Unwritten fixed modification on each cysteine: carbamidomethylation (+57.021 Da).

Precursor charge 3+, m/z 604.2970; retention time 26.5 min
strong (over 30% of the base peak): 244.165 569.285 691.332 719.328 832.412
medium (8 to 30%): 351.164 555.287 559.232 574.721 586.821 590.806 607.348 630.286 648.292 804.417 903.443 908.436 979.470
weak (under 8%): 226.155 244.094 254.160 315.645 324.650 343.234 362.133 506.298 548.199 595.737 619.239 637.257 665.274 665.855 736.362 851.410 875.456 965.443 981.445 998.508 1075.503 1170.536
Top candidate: RPCFSALAGDETYVPK
Confidence in the match: firm, 99%
Modifications: only the fixed ones | Molecular formula: C80H123N21O25S | Matched intensity: 69% | Backbone bonds with an ion: 11 of 15 | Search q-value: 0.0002 | Order not fixed by the main ion series: R1-P2, C3-S5, P15-K16
Ion assignments:
  719.33 b6
  244.17 y2
  832.41 b7
  691.33 a6
  908.44 y8
  804.42 a7
  979.47 y9
  648.29 b5
  630.29 b5-H2O
  351.16 b6-H2O²⁺
  903.44 b8
  607.35 y5
  343.23 y3
  226.16 y2-H2O
  315.65 b5-H2O²⁺
  875.46 a8
  851.41 y7
  506.30 y4
  244.09 int. AGD
  324.65 b5²⁺
  1075.50 b10
  254.16 b2

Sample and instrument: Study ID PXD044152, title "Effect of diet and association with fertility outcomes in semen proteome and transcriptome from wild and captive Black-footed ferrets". This one is from Mustela nigripes. Sample conditions: material: semen (pooled by diet group); method: C18 nanoLC 60 min, Orbitrap Exploris 480, data-dependent acquisition. Peptides were generated by digestion with trypsin.